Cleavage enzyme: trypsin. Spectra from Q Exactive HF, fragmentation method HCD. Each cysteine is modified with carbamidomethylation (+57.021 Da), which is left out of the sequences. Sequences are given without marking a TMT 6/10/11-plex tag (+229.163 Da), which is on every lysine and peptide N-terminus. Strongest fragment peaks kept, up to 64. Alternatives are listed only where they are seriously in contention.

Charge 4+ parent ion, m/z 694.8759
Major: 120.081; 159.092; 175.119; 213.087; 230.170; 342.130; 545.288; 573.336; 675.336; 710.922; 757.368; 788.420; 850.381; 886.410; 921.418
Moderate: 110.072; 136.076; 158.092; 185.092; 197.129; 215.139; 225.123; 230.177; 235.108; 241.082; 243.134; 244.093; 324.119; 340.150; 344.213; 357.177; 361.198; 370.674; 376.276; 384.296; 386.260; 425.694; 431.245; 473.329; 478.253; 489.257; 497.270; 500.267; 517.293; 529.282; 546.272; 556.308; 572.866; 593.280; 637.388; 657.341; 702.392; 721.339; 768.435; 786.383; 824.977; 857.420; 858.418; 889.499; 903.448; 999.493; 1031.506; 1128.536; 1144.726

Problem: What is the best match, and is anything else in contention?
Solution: {"NSNPDEIEIDFETLKPSTLR": 0.99}

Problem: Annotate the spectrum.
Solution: 175.119 y1+ +R, 573.336 y5+, 1144.726 y8+ +TLK, 572.866 y8++, 637.388 y9++ +E, 710.922 y10++ +F, 768.435 y11++ +D, 824.977 y12++ +I, 889.499 y13++ +E, 344.213 b1+ +N, 431.245 b2+ +S, 545.288 b3+ +N, 757.368 b5+ +PD, 886.410 b6+ +E, 999.493 b7+ +I, 1128.536 b8+ +E, 158.092 y1-NH3+, 556.308 y5-NH3+, 517.293 a3+, 858.418 a6+, 185.092 internal-PS, 197.129 internal-TL-H2O, 213.087 internal-PD, 215.139 internal-TL, 225.123 internal-EI-H2O, 243.134 internal-EI, 324.119 internal-PDE-H2O, 342.130 internal-PDE, 120.081 Imm-F, 230.170 cleaved tag

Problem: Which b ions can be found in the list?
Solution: b1, b2, b3, b5, b6, b7 and b8.